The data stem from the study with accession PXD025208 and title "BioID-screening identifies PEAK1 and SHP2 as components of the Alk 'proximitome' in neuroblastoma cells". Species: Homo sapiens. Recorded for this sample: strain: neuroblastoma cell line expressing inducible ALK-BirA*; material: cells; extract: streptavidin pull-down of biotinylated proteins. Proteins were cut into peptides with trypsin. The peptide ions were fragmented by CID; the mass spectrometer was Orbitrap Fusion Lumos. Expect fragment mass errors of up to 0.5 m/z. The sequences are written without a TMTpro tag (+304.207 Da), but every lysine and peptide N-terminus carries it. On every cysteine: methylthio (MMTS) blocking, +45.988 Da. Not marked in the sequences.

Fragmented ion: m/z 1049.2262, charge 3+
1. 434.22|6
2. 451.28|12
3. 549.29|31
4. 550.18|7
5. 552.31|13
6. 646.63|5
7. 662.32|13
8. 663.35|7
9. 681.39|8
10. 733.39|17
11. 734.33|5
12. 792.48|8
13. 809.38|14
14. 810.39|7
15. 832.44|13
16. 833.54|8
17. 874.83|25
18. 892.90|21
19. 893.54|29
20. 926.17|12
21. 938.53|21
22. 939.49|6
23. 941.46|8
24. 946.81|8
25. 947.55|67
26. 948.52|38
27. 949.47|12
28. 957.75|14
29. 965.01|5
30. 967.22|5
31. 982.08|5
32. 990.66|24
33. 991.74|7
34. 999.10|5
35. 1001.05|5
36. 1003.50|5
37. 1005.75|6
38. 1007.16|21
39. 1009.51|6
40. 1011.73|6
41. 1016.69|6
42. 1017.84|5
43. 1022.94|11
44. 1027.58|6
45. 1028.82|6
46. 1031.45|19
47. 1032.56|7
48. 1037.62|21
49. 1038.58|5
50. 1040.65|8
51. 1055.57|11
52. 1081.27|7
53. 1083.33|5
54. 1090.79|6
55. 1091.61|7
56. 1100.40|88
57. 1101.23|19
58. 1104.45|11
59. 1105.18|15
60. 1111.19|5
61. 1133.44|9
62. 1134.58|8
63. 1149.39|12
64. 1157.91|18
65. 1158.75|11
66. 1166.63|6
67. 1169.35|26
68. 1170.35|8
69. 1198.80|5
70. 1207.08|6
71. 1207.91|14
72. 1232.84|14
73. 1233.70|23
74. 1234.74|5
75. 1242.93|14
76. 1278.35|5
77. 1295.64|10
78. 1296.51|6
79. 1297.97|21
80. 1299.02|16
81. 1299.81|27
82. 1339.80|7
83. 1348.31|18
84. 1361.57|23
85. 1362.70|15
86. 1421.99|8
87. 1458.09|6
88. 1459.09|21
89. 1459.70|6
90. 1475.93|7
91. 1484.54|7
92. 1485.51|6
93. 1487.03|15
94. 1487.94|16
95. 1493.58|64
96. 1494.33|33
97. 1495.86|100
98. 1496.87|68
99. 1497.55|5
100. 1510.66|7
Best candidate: EDIAVN[Deamidated]GEVEGKEEVEQETK - 0.95
Modified residues: deamidation on N6; Molecular formula: C116[13C]21H224N26[15N]6O50; Calculated monoisotopic mass: 3144.6496 Da; Mass error: +2.3 ppm; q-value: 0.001; Residues the ladder does not order: E1-D2, G7-E8, G11-K12, Q17-E18
Assignments: 451.28 is y1 | 549.29 is b2 | 550.18 is b2 13C | 552.31 is y2 | 662.32 is b3 | 733.39 is b4 | 734.33 is b4 13C | 792.48 is y4-NH3 | 809.38 is y4 | 810.39 is y4 13C | 832.44 is b5 | 833.54 is b5 13C | 892.90 is y10++ | 926.17 is b12++ | 938.53 is y5 | 939.49 is y5 13C | 947.55 is b6 | 948.52 is b6 13C | 957.75 is y11++ | 990.66 is b13++ | 1007.16 is y12++ | 1037.62 is y6 | 1038.58 is y6 13C | 1100.40 is y14++ | 1133.44 is b8 | 1134.58 is b8 13C | 1157.91 is y15++ | 1166.63 is y7 | 1169.35 is b16++ | 1207.08 is y16++ | 1242.93 is y17++ | 1295.64 is y8 | 1296.51 is y8 13C | 1297.97 is b18++ | 1361.57 is b10 | 1362.70 is b10 13C